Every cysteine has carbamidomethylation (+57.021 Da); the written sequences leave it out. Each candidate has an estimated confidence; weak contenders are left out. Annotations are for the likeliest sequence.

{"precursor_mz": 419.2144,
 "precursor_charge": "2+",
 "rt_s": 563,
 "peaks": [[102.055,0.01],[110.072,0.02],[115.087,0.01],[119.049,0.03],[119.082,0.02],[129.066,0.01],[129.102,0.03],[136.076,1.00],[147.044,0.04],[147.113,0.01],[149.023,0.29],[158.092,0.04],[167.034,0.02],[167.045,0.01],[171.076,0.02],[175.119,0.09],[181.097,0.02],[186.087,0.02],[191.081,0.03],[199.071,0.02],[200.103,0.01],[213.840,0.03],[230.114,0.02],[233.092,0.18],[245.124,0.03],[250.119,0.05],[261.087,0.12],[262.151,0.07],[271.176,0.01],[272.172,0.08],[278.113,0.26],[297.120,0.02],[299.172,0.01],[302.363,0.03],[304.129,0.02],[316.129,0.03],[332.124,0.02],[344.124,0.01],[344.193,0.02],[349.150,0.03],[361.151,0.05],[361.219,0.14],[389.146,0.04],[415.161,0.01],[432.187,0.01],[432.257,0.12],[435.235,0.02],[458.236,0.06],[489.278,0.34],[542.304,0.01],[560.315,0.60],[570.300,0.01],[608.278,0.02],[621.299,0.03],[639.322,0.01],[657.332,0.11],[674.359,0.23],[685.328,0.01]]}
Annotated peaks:
ion	m/z
y1+	175.119
y2+	262.151
y3+	361.219
y4+	432.257
y5+	489.278
y6+	560.315
y7+	674.359
b2+	278.113
b3+	349.150
y1-NH3+	158.092
y2-NH3+	245.124
y3-NH3+	344.193
y6-H2O+	542.304
y7-NH3+	657.332
b2-NH3+	261.087
b3-NH3+	332.124
b4-NH3+	389.146
a2+	250.119
AG internal	129.066
NA internal	186.087
AGA internal	200.103
AGAV internal	299.172
imm(Y)	136.076
Top candidate: YNAGAVSR
ID confidence: almost certain
Elemental formula: C35H56N12O12
Mass error: +0.2 ppm
Intensity explained: 73%
Backbone bonds with an ion: 7 of 7
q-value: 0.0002
Measured neutral mass: 836.414 Da
Residues the ladder does not order: none

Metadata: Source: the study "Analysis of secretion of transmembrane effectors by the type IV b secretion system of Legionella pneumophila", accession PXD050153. Sample source (organism): Legionella pneumophila. The protease here was trypsin. Spectra were acquired by HCD fragmentation; the instrument was Q Exactive.